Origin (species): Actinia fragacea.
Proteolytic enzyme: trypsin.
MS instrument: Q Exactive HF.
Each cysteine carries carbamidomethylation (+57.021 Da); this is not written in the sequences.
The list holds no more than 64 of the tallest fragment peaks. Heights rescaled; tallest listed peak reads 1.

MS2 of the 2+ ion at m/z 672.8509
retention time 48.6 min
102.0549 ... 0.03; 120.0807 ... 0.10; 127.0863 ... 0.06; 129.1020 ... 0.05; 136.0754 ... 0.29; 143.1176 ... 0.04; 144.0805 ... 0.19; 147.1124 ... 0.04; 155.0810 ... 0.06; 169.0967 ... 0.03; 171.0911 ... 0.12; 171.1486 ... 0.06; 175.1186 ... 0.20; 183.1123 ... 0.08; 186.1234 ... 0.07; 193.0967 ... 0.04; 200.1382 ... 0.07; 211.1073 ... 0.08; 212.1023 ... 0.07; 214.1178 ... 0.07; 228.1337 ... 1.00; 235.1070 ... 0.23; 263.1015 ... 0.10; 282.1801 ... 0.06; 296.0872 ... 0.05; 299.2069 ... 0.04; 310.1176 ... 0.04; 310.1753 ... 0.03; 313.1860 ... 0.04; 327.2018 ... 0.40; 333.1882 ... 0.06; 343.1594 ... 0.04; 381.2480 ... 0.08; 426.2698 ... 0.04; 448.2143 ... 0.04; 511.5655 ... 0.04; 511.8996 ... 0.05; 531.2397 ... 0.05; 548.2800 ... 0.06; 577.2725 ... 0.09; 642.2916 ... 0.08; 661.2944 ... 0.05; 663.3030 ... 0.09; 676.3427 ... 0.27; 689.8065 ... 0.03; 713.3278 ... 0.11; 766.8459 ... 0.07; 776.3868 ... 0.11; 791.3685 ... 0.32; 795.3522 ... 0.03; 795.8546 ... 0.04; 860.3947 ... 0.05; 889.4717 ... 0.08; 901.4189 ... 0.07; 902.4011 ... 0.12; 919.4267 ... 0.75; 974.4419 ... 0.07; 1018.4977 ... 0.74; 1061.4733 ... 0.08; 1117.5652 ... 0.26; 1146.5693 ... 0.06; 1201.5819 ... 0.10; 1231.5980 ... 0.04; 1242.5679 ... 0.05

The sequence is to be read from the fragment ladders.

Precursor record: m/z 672.8509 | charge 2+ | neutral mass 1343.687 Da.

The y-ion series, read from the C-terminus, with a start of 19.018 (water plus a proton):
y1 175.1186: +156.1008 = R
y? 577.2725: +402.1539 = an unassigned stretch
y? 676.3427: +99.0702 = V
y? 791.3685: +115.0258 = D
y? 919.4267: +128.0582 = Q
y? 1018.4977: +99.0710 = V
y? 1117.5652: +99.0675 = V
y? 1231.5980: +114.0328 = N
What remains between the final y ion and the whole peptide (MH+)? 113.10 = L/I

Beginning at a proton (1.007), read the b ions from the N-terminus:
b2 228.1337: +227.1264 = a mass that would fit A + R, or L/I + N, or Q + V
b3 327.2018: +99.0681 = V
b4 426.2698: +99.0680 = V

Sequence with mass gaps: LNVVQDV[402.1539 Da]R. L is written for L/I.

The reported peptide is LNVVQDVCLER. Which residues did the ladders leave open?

- C(+57.02)LE: calculated 402.157, observed 402.1539
Whole peptide: calculated 1343.687 Da, measured 1343.687.

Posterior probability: 99%
Annotation:
  228.1337 b2
  919.4267 y7
  1018.4977 y8
  327.2018 b3
  791.3685 y6
  676.3427 y5
  1117.5652 y9
  175.1186 y1
  902.4011 y7-NH3
  577.2725 y4
  211.1073 b2-NH3
  186.1234 internal NV-CO
  901.4189 y7-H2O
  200.1382 a2
  214.1178 internal NV
  426.2698 b4
  1231.5980 y10
  343.1594 internal VQD
  313.1860 internal NVV
  299.2069 a3
  102.0549 imm(E)
  310.1753 b3-NH3